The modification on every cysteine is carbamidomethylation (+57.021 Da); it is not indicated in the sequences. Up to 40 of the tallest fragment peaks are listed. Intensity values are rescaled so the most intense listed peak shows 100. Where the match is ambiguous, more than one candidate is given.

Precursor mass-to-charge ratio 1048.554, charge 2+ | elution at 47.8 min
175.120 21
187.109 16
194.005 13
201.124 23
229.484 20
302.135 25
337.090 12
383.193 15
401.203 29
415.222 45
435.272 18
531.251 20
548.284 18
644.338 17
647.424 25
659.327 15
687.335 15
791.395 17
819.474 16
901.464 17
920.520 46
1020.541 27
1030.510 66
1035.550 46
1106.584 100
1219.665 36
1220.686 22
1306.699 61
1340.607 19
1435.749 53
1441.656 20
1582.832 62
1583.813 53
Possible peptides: {"ISVDVFESIADTGDIVLFR": 0.99}
Modifications: none
Elemental formula: C95H150N22O31
Monoisotopic mass: 2095.0837 Da
Matched intensity: 62%
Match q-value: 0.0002
Identified fragments:
| m/z | ion |
|---|---|
| 175.12 | y1 |
| 187.11 | internal-SV |
| 201.12 | b2 |
| 302.14 | internal-SVD |
| 401.20 | internal-SVDV |
| 415.22 | b4 |
| 435.27 | y3 |
| 647.42 | y5 |
| 819.47 | y7 |
| 920.52 | y8 |
| 1035.55 | y9 |
| 1106.58 | y10 |
| 1219.67 | y11 |
| 1306.70 | y12 |
| 1435.75 | y13 |
| 1582.83 | y14 |

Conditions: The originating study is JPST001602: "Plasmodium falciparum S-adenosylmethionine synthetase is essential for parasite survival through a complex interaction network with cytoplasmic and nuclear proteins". The proteins had been digested by trypsin. The spectra were recorded with HCD fragmentation.